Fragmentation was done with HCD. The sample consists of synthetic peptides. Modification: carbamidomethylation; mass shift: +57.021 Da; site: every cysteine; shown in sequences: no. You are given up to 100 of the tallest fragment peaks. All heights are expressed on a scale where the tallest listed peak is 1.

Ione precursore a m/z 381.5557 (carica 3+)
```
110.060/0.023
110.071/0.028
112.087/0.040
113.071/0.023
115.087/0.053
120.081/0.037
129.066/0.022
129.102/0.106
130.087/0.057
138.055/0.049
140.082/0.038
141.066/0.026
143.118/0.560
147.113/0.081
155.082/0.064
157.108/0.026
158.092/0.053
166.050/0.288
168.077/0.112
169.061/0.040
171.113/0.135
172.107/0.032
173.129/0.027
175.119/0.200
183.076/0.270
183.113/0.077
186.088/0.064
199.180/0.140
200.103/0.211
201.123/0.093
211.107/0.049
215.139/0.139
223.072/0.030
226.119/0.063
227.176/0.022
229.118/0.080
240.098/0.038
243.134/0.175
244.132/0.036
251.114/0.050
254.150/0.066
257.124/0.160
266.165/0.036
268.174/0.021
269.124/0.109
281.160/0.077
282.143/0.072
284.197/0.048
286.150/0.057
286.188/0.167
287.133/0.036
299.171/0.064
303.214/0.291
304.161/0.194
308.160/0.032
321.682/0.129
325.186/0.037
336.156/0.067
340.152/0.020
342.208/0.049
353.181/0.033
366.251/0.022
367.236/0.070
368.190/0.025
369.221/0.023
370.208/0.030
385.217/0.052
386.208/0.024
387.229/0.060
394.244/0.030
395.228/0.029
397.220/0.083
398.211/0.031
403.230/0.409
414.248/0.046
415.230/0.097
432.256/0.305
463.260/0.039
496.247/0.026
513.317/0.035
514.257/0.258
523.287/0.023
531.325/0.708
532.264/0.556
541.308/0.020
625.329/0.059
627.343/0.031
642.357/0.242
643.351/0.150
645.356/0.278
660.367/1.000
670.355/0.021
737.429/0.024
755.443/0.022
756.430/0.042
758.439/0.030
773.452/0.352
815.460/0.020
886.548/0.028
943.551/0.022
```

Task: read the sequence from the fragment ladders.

The neutral mass calculated from the precursor m/z 381.5557 and charge 3+ is 1141.645 Da.

The y ladder begins at 19.018 (water plus a proton) and is read from the C-terminus:
y1 147.113: +128.095 = K
y2 303.214: +156.101 = R
y3 432.256: +129.042 = E
y4 531.325: +99.069 = V
y5 660.367: +129.042 = E
y6 773.452: +113.085 = L/I
y8 943.551: +170.099 = a gap that could be A + V, or G + L/I
Between the last y ion and the whole peptide (MH+): 199.10 = a gap that could be A + Q

b series | from N-terminus | start H+ (1.007):
b2 200.103: +199.096 = a gap that could be A + Q
b3 257.124: +57.021 = G
b4 370.208: +113.084 = L/I

Combined: {199.096}GLLEVERK. These steps give only the mass of each gap. Read L as L or I.

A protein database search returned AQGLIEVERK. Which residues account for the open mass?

Gap 199.096 -> AQ (199.096)
The whole peptide comes to 1141.646 Da, against 1141.645 measured.

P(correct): 0.99
Peak assignments:
imm. R-NH3 112.087
y1-H2O 129.102
y1-NH3 130.087
internal-GL-CO 143.118
y1 147.113
internal-QG-CO 158.092
internal-GL 171.113
a2 172.107
b2-NH3 183.076
internal-QG 186.088
internal-LI-CO 199.180
b2 200.103
internal-EV-CO 201.123
internal-EV-H2O 211.107
internal-IE-CO 215.139
internal-LI 227.176
internal-EV 229.118
b3-NH3 240.098
internal-IE 243.134
b3 257.124
y4^2 266.165
internal-GLI 284.197
internal-ER 286.150
y2-NH3 286.188
internal-QGL 299.171
y2 303.214
y5-H2O^2 321.682
b4-NH3 353.181
b4 370.208
internal-VER 385.217
y6^2 387.229
y3-H2O 414.248
y3-NH3 415.230
y3 432.256
y4-H2O 513.317
y4 531.325
y5-H2O 642.357
y5 660.367
y6-H2O 755.443
y6-NH3 756.430
y6 773.452
y8 943.551